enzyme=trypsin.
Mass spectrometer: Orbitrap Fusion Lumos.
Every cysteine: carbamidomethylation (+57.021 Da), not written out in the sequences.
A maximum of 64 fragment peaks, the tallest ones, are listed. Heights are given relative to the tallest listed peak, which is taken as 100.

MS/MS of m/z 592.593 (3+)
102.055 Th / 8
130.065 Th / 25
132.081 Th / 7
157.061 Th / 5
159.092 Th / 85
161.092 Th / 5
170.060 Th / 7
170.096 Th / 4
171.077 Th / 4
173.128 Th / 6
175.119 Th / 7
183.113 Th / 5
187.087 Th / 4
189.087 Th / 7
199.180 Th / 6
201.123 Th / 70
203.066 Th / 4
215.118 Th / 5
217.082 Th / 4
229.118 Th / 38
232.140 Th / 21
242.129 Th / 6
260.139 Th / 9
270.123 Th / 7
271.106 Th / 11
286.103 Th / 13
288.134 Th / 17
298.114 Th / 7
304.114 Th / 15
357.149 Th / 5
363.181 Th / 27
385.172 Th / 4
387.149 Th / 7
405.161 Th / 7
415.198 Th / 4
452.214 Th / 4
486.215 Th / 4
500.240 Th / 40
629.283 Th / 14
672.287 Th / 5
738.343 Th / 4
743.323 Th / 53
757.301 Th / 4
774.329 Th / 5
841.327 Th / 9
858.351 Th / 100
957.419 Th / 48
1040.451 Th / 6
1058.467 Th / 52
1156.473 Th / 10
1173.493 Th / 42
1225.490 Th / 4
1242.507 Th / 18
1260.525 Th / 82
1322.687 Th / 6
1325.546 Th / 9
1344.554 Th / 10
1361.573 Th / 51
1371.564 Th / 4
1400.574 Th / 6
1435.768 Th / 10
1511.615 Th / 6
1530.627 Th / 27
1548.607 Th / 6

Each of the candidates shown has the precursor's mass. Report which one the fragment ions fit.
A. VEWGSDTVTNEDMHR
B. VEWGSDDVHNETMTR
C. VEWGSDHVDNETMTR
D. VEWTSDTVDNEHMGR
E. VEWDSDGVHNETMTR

D fits best. Matching b and y ions: 5 for A, 5 for B, 5 for C, 15 for D and 5 for E.

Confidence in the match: 99%
Fragment ions: 175.12 -> y1 +R, 232.14 -> y2 +G, 363.18 -> y3 +M, 500.24 -> y4 +H, 629.28 -> y5 +E, 743.32 -> y6 +N, 858.35 -> y7 +D, 957.42 -> y8 +V, 1058.47 -> y9 +T, 1173.49 -> y10 +D, 1260.53 -> y11 +S, 1361.57 -> y12 +T, 774.33 -> y13(2+) +W, 229.12 -> b2 +VE, 415.20 -> b3 +W, 841.33 -> y7-NH3, 1040.45 -> y9-H2O, 1156.47 -> y10-NH3, 1242.51 -> y11-H2O, 1344.55 -> y12-NH3, 672.29 -> y12-H2O(2+), 1530.63 -> y13-NH3, 201.12 -> a2, 161.09 -> internal TS-CO, 171.08 -> internal TS-H2O, 189.09 -> internal TS, 203.07 -> internal SD, 217.08 -> internal DT, 260.14 -> internal WT-CO, 270.12 -> internal WT-H2O, 286.10 -> internal TSD-H2O, 288.13 -> internal WT, 304.11 -> internal TSD, 405.16 -> internal TSDT, 102.06 -> E immonium, 159.09 -> W immonium